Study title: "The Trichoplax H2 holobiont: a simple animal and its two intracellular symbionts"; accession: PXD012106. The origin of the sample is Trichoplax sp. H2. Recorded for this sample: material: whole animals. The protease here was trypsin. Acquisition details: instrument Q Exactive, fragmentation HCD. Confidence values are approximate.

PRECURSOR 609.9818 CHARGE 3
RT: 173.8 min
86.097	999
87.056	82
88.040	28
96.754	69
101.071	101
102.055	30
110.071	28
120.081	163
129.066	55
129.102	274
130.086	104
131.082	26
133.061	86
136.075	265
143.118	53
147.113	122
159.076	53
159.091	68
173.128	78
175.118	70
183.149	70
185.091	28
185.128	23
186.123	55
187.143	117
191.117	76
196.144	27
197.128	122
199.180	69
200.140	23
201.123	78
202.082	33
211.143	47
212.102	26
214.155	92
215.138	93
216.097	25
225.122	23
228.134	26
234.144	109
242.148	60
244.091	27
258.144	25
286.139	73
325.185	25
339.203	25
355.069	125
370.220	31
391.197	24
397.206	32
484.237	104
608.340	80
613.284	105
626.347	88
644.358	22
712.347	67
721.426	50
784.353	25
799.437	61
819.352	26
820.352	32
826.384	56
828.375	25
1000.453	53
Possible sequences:
  QITTVTLASSNVESYSK (confidence 0.99)
Modified residues: none
Calculated monoisotopic mass: 1826.9262 Da
Matched intensity: 67%
Source protein: Dolichyl-diphosphooligosaccharide--protein glycosyltransferase subunit 1 (TRIADDRAFT_56383, B3RXZ4)
Location: 121-137
Assigned peaks: immonium L/I at 86.097 | immonium N at 87.056 | a1+ at 101.071 | immonium E at 102.055 | y1-H2O+ at 129.102 | y1-NH3+ at 130.086 | internal AS-CO at 131.082 | immonium Y at 136.075 | y1+ at 147.113 | internal AS at 159.076 | internal TV-CO at 173.128 | internal LA at 185.128 | internal IT-CO at 187.143 | internal IT-H2O at 197.128 | internal TV at 201.123 | internal SN at 202.082 | a2+ at 214.155 | internal IT at 215.138 | b2-NH3+ at 225.122 | y2+ at 234.144 | b2+ at 242.148 | b3-H2O+ at 325.185 | y3+ at 397.206 | y4+ at 484.237 | y5+ at 613.284 | b6-H2O+ at 626.347 | b6+ at 644.358 | y6+ at 712.347 | y7+ at 826.384 | y9+ at 1000.453